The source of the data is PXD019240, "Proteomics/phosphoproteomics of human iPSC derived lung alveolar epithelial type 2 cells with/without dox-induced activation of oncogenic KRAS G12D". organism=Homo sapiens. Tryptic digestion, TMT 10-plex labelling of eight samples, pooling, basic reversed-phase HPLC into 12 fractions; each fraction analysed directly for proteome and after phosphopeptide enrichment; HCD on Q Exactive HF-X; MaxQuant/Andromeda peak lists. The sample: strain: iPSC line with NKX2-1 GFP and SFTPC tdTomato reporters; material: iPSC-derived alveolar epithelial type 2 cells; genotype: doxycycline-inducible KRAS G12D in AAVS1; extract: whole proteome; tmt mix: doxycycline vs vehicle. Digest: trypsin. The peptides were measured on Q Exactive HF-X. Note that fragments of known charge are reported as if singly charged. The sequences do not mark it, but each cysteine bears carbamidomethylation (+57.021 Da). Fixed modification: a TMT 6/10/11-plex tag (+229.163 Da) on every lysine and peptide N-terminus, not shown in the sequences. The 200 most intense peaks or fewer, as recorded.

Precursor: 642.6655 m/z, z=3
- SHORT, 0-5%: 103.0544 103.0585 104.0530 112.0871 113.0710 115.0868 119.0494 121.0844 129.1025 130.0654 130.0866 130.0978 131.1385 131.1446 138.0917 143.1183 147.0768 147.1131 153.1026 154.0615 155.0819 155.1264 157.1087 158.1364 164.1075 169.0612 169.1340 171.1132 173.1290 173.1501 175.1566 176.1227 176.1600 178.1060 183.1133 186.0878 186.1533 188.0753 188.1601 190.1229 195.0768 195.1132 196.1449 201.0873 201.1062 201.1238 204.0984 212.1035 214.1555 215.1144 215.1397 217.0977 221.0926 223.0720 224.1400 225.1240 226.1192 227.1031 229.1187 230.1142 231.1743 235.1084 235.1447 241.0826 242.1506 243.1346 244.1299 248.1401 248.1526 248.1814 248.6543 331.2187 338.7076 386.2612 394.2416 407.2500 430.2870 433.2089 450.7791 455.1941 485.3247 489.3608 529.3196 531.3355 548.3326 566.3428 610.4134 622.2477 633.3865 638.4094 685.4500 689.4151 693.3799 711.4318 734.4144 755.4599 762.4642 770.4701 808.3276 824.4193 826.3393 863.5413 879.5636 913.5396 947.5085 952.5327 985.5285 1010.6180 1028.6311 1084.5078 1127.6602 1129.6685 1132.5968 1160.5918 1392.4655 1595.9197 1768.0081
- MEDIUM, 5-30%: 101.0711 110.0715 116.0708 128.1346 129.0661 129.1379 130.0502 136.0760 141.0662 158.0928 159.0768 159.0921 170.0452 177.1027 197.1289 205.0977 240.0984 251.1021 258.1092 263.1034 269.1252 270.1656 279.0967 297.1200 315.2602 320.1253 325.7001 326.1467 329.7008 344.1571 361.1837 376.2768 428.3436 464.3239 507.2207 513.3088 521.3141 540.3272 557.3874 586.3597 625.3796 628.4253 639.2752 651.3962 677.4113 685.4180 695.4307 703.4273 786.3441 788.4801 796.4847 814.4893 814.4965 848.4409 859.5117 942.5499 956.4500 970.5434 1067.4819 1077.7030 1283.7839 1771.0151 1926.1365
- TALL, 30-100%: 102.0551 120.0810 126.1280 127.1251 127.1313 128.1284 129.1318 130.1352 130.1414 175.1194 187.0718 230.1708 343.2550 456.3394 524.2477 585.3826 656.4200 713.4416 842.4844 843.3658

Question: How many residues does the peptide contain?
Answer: Peptide length = 15 residues.

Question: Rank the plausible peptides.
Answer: LIEAGEQLGFDYGER
Conf.: very high, 99%

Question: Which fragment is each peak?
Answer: 101.0711: immonium Q, 102.0551: immonium E, 103.0585: immonium E isotope, 112.0871: immonium R-NH3, 120.0810: immonium F, 121.0844: immonium F isotope, 126.1280: reporter, 127.1251: reporter, 127.1313: reporter, 128.1284: reporter, 128.1346: reporter, 129.0661: internal-AG, 129.1318: reporter, 129.1379: reporter, 130.1352: reporter, 130.1414: reporter, 131.1385: reporter, 131.1446: reporter, 136.0760: immonium Y, 143.1183: internal-LG-CO, 157.1087: y1-H2O, 158.0928: y1-NH3, 159.0768: internal-GE-CO, 169.0612: internal-GE-H2O, 171.1132: internal-LG, 175.1194: y1, 176.1227: y1 isotope, 177.1027: internal-GF-CO, 178.1060: internal-GF-CO isotope, 187.0718: internal-GE, 188.0753: internal-GE isotope, 201.0873: internal-EA, 205.0977: internal-GF, 214.1555: internal-QL-CO, 215.1397: internal-IE-CO, 221.0926: internal-YG, 225.1240: internal-IE-H2O, 230.1142: internal-EQ-CO, 230.1708: tag ion, 231.1743: tag ion isotope, 235.1084: internal-FD-CO, 240.0984: internal-EQ-H2O, 242.1506: internal-QL, 243.1346: internal-IE, 251.1021: internal-DY-CO, 258.1092: internal-EQ, 263.1034: internal-FD, 279.0967: internal-DY, 315.2602: a1, 320.1253: internal-GFD, 343.2550: b1, 344.1571: y3-NH3, 361.1837: y3, 428.3436: a2, 433.2089: internal-LGFD, 456.3394: b2, 507.2207: y4-NH3, 524.2477: y4, 557.3874: a3, 585.3826: b3, 622.2477: y5-NH3, 628.4253: a4, 638.4094: b4-H2O, 639.2752: y5, 656.4200: b4, 685.4500: a5, 695.4307: b5-H2O, 713.4416: b5, 786.3441: y6, 814.4893: a6, 826.3393: y7-NH3, 842.4844: b6, 843.3658: y7, 942.5499: a7, 952.5327: b7-H2O, 956.4500: y8, 970.5434: b7, 1067.4819: y9-NH3, 1084.5078: y9

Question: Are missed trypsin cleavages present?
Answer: Zero missed sites.

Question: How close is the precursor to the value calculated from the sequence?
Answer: Against the calculated m/z of 642.6651, the error is +0.7 ppm.

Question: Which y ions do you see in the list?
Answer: y1, y3, y4, y5, y6, y7, y8 and y9.